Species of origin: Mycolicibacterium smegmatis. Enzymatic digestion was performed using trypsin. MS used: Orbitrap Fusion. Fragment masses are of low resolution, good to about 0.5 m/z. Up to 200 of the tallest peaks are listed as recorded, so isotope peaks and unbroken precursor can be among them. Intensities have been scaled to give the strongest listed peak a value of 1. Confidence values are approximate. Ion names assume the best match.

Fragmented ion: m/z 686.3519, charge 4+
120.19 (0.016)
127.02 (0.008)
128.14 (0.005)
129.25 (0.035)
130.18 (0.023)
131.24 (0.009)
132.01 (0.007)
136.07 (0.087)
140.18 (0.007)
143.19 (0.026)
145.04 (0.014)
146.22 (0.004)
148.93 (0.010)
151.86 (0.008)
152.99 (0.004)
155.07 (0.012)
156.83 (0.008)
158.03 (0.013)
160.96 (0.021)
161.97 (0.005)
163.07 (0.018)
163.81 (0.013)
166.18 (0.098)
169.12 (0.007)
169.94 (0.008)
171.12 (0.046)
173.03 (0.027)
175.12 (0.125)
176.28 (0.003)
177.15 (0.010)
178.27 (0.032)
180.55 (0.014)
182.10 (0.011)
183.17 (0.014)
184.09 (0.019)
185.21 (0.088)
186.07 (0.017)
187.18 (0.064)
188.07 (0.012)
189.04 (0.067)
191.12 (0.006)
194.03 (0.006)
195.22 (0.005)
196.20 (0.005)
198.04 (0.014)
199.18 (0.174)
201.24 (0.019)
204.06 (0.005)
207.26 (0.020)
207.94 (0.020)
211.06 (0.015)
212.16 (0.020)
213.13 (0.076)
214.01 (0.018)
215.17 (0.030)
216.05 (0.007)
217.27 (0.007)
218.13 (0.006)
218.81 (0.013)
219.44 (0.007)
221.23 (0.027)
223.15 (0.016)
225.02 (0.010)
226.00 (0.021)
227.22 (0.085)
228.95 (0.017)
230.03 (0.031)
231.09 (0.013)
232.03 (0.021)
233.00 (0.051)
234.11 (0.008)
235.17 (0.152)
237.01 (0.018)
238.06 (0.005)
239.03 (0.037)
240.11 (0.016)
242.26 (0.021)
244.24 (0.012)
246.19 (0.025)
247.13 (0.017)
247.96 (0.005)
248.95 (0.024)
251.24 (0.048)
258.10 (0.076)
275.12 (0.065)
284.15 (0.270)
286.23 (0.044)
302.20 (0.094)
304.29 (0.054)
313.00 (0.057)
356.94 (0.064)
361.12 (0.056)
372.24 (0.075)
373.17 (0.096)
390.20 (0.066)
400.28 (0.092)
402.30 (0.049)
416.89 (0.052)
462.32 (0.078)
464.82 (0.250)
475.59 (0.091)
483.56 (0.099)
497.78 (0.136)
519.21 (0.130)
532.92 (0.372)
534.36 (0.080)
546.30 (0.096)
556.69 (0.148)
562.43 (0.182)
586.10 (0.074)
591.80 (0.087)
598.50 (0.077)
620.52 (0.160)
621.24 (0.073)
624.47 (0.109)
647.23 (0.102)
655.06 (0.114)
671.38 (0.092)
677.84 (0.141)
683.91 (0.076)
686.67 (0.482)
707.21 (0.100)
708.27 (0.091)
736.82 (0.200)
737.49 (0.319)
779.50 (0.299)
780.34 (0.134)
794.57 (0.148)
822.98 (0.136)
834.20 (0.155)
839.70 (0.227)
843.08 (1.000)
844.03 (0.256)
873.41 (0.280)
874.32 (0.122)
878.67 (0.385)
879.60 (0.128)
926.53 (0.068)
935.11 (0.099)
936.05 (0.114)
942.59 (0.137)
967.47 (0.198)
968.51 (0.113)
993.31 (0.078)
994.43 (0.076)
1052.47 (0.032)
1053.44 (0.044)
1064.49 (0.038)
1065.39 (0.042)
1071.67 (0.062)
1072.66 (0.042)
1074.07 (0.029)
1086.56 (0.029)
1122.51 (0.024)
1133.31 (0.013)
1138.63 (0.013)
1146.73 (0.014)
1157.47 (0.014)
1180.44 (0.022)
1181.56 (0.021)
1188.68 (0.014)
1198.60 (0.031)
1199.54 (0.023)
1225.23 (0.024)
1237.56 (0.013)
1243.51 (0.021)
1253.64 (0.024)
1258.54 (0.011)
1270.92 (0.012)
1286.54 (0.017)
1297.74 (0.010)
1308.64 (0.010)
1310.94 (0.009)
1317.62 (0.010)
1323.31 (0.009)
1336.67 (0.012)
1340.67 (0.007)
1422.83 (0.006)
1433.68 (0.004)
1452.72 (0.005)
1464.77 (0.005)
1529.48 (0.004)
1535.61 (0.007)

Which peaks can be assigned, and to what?
| m/z | ion |
|---|---|
| 175.12 | y1 +R |
| 779.50 | y7 |
| 942.59 | y8 +Y |
| 1071.67 | y9 +E |
| 546.30 | y15^3 |
| 591.80 | y16^3 +H |
| 993.31 | y18^2 +DP |
| 839.70 | y23^3 |
| 227.22 | b2 +LL |
| 621.24 | b6 |
| 873.41 | b8 +HD |
| 647.23 | b12^2 |
| 199.18 | a2 |
| 136.07 | immonium Y |
| 780.34 | y7+i |
| 874.32 | b8+i |
| 1072.66 | y9+i |

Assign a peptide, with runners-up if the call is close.
#1 LLAGEHHDPHSVLGAHEYPGHTVIR (98%)